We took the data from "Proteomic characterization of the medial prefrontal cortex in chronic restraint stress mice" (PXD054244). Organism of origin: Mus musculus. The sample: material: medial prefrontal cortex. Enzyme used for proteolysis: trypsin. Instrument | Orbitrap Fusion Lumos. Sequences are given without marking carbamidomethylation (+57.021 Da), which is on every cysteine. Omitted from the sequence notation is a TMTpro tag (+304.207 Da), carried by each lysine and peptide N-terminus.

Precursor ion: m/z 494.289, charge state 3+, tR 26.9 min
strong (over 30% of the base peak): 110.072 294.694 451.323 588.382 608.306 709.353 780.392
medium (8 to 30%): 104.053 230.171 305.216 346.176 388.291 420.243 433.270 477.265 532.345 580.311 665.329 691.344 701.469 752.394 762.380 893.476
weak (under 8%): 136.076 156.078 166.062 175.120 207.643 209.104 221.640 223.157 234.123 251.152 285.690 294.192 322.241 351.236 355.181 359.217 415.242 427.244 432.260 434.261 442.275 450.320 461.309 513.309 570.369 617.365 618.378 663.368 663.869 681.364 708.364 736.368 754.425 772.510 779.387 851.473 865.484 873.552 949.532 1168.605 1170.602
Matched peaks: 451.323: y1 +K, 588.382: y2 +H, 294.694: y2++, 701.469: y3 +L, 351.236: y3++, 772.510: y4 +A, 873.552: y5 +T, 420.243: b1 +D, 477.265: b2 +G, 608.306: b3 +M, 709.353: b4 +T, 780.392: b5 +A, 893.476: b6 +L, 570.369: y2-H2O, 691.344: b4-H2O, 762.380: b5-H2O, 580.311: a3, 681.364: a4, 752.394: a5, 865.484: a6, 223.157: int(LH-CO), 251.152: int(LH), 104.053: imm(M), 110.072: imm(H), 305.216: tag ion
Suggested sequence: DGMTALHK
Estimated confidence: 0.99
Monoisotopic mass: 1479.8365 Da | Share of listed intensity explained: 74% | Bond coverage: 7 of 7